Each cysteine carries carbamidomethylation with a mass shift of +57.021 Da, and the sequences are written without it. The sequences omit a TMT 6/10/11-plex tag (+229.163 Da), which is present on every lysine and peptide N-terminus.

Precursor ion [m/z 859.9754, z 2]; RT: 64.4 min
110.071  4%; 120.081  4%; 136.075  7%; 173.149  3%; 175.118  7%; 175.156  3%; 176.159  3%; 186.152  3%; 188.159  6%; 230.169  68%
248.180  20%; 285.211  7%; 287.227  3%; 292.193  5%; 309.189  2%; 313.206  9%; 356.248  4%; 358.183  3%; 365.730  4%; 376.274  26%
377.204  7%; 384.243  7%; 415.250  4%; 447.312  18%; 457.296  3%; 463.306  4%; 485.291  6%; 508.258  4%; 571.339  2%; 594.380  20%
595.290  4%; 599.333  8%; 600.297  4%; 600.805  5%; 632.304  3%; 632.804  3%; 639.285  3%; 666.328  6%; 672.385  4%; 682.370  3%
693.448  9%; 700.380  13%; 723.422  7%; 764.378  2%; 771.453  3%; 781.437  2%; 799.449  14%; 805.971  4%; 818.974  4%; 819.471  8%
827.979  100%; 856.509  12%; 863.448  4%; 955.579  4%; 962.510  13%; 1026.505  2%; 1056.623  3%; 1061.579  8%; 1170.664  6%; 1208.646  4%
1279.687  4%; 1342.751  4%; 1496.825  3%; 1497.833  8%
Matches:
- M[Oxidation]ATNTVYVFAK: 99%
Monoisotopic mass: 1717.9479 Da | Precursor error: -6.8 ppm | Matched intensity: 68% | From protein: DNA-directed RNA polymerase II subunit RPB2 (Polr2b, Q8CFI7) | Measured neutral mass: 1717.936 Da | Order not shown by the fragments: A2-T3
Identified fragments: y1 +K at 376.274; y2 +A at 447.312; y3 +F at 594.380; y4 +V at 693.448; y5 +Y at 856.509; y6 +V at 955.579; y7 +T at 1056.623; y8 +N at 1170.664; y10 +AT at 1342.751; b1 +M[Oxidation] at 377.204; b5 at 764.378; b6 +V at 863.448; b7 +Y at 1026.505; b2-CH4SO at 384.243; b3-CH4SO at 485.291; b4-CH4SO at 599.333; b5-CH4SO at 700.380; b6-CH4SO at 799.449; b7-CH4SO at 962.510; b8-CH4SO at 1061.579; b9-CH4SO at 1208.646; b10-CH4SO at 1279.687; precursor-CH4SO(2+) at 827.979; F immonium at 120.081; Y immonium at 136.075; cleaved tag at 230.169

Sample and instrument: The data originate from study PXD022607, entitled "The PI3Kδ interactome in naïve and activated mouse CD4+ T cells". Source species: Mus musculus. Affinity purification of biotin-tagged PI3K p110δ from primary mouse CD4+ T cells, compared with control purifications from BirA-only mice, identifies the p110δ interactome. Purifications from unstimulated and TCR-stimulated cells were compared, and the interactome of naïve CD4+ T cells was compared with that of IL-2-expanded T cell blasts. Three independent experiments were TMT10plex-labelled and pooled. Experimental condition: material: CD4+ T cell blasts; extract: streptavidin affinity purification; mixed: p110δ-AviTag vs control pull-down, unstimulated vs TCR-stimulated. The protease here was trypsin. For these measurements the instrument was Q Exactive Plus and fragmentation was done by HCD.